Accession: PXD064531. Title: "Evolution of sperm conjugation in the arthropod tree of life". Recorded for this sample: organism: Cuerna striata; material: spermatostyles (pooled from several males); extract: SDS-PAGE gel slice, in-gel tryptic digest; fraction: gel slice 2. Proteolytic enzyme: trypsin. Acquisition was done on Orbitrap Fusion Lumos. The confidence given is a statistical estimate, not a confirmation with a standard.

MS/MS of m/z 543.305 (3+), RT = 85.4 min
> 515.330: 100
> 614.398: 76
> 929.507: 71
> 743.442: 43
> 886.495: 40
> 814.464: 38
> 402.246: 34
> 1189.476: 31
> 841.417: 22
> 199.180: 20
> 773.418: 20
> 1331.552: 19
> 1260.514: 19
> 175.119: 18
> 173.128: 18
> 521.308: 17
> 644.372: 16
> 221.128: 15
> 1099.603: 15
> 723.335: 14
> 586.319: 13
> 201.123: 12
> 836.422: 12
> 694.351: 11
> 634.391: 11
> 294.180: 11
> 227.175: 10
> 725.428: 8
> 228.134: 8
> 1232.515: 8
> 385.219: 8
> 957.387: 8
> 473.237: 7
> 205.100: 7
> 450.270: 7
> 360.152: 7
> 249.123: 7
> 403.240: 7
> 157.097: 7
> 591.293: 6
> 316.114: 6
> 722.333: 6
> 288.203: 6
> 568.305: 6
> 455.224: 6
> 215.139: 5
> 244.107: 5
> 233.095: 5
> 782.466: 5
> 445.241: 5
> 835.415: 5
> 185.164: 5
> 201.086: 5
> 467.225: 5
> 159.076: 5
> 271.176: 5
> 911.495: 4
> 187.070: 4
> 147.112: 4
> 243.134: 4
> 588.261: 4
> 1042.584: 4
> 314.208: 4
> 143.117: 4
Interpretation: ILSSQGIDAEVINLR
Chance of being right: 99%
Other candidates: n/a
Calculated mass: 1626.8941 Da; Bonds covered: 11 of 14; From protein: Pyruvate dehydrogenase E1 component subunit beta (g.38654, A0A1B6F652); Observed mass: 1626.893 Da; Order not fixed by the main ion series: S4-Q5, D8-A9
Marked peaks: 515.330 = y(4); 614.398 = y(5); 929.507 = y(8); 743.442 = y(6); 402.246 = y(3); 199.180 = a(2); 175.119 = y(1); 173.128 = internal LS-CO; 1099.603 = y(10); 586.319 = b(6); 201.123 = internal LS; 227.175 = b(2); 725.428 = y(6)-H2O; 228.134 = internal IN; 385.219 = y(3)-NH3; 360.152 = internal SSQG; 316.114 = internal DAE; 288.203 = y(2); 568.305 = b(6)-H2O; 201.086 = internal AE; 159.076 = internal DA-CO; 271.176 = y(2)-NH3; 911.495 = y(8)-H2O; 187.070 = internal DA; 1042.584 = y(9); 314.208 = b(3)